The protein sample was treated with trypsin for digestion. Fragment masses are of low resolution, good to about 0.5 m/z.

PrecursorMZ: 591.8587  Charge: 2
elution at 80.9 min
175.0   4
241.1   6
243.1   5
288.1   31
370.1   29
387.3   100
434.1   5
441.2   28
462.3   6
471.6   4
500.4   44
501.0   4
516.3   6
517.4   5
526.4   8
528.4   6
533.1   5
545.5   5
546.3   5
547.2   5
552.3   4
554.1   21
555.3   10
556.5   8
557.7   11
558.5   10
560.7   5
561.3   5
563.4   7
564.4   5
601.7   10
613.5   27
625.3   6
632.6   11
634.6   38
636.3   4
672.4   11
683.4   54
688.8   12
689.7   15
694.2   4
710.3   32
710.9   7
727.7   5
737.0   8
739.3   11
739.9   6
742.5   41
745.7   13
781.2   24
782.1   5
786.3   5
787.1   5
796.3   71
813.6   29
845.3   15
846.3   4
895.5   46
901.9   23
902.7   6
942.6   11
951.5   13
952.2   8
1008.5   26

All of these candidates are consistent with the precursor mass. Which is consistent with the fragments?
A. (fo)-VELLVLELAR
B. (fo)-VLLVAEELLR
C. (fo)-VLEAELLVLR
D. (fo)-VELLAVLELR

(fo)-VLEAELLVLR (C).

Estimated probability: 90%
Annotated peaks: 175.0 y1 | 241.1 b2 | 288.1 y2 | 370.1 b3 | 387.3 y3 | 441.2 b4 | 500.4 y4 | 528.4 y9 2+ | 552.3 b5-H2O | 613.5 y5 | 683.4 b6 | 742.5 y6 | 796.3 b7 | 813.6 y7 | 895.5 b8 | 942.6 y8 | 1008.5 b9